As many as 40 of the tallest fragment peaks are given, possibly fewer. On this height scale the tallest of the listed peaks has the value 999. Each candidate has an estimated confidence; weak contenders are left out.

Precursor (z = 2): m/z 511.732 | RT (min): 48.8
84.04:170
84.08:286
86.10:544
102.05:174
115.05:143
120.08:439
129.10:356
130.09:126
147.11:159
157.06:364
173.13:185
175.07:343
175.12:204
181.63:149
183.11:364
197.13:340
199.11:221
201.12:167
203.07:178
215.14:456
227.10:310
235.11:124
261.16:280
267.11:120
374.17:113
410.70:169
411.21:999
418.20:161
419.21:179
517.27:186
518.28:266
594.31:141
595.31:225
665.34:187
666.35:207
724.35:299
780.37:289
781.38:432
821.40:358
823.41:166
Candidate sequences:
- SDPEFWNK (0.95)
Mods: none; Share of listed intensity explained: 27%; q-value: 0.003; Precursor neutral mass: 1021.449 Da; Stretches of unproven order: S1-D2, P3-E4, F5-W6
Ion assignments:
84.04:170 "E-H2O immonium"
84.08:286 "K-NH3 immonium"
86.10:544 "unassigned"
102.05:174 "E immonium"
115.05:143 "unassigned"
120.08:439 "F immonium"
129.10:356 "y1-H2O+"
130.09:126 "y1-NH3+"
147.11:159 "y1+"
157.06:364 "unassigned"
173.13:185 "unassigned"
175.07:343 "a2+"
175.12:204 "unassigned"
181.63:149 "unassigned"
183.11:364 "unassigned"
197.13:340 "unassigned"
199.11:221 "unassigned"
201.12:167 "unassigned"
203.07:178 "b2+"
215.14:456 "unassigned"
227.10:310 "unassigned"
235.11:124 "unassigned"
261.16:280 "y2+"
267.11:120 "unassigned"
374.17:113 "unassigned"
410.70:169 "y6++"
411.21:999 "unassigned"
418.20:161 "unassigned"
419.21:179 "unassigned"
517.27:186 "unassigned"
518.28:266 "unassigned"
594.31:141 "y4+"
595.31:225 "unassigned"
665.34:187 "unassigned"
666.35:207 "unassigned"
724.35:299 "unassigned"
780.37:289 "unassigned"
781.38:432 "unassigned"
821.40:358 "unassigned"
823.41:166 "unassigned"

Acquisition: This sample is of Arabidopsis thaliana origin. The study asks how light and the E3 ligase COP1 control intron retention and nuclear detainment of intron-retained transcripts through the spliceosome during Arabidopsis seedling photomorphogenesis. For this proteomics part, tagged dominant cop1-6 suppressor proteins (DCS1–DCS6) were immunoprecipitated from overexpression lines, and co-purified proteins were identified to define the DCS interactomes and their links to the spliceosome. Sample details: genotype: DCS3 overexpression (HA tag); treatment: immunoprecipitation bait DCS3 (HA tag). Digestion of the proteins employed trypsin. Fragmentation was carried out by HCD, with Orbitrap Fusion as the instrument.